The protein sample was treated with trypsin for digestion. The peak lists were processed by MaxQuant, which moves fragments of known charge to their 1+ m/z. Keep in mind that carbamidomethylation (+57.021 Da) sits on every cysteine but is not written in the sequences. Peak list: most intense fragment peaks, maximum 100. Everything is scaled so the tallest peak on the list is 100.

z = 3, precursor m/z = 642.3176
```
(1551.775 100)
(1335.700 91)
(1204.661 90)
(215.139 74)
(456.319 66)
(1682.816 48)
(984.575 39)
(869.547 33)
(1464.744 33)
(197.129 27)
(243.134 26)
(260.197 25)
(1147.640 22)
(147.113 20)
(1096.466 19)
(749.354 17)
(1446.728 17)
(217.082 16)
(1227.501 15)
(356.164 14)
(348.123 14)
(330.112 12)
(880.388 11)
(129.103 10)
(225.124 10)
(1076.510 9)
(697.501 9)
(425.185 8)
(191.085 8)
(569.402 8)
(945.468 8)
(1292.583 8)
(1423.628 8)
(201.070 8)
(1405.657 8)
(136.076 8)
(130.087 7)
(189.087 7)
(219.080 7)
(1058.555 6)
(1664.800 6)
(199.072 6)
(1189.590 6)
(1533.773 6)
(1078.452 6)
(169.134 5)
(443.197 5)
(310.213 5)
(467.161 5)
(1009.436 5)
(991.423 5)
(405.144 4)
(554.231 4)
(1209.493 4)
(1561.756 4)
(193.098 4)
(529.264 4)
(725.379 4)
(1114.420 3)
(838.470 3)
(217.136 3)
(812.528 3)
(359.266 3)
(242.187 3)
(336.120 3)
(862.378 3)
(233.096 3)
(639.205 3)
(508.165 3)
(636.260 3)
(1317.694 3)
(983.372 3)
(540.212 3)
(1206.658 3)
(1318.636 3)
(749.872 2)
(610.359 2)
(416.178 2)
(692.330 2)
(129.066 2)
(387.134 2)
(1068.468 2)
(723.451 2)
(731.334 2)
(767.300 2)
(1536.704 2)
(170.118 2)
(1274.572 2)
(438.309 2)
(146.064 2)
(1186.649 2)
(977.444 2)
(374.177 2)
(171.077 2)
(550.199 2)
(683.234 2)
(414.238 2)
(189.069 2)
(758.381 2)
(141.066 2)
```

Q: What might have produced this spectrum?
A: ELMSEMGYDGDKIPVIK
Posterior probability: 99%

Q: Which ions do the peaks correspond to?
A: y1-18 129.10, y1-17 130.09, immonium Y 136.08, y1 147.11, PV-28 internal 169.13, MG internal 189.07, SE-28 internal 189.09, MS-28 internal 191.09, PV internal 197.13, SE-18 internal 199.07, MS-18 internal 201.07, a2 215.14, SE internal 217.08, MS internal 219.08, b2-18 225.12, y2-18 242.19, b2 243.13, y2 260.20, IPV internal 310.21, MSE-18 internal 330.11, GYD internal 336.12, MSE internal 348.12, b3-18 356.16, y3 359.27, b3 374.18, SEMG internal 405.14, GDKI internal 414.24, DGDK internal 416.18, y4-18 438.31, b4-18 443.20, y4 456.32, MGYD internal 467.16, y5 569.40, y6 697.50, y7 812.53, y8 869.55, y9 984.58, y10 1147.64, y11-18 1186.65, y11 1204.66, y12-18 1317.69, y12 1335.70, y13-18 1446.73, y13 1464.74, y14-18 1533.77, y14 1551.78, y15-18 1664.80, y15 1682.82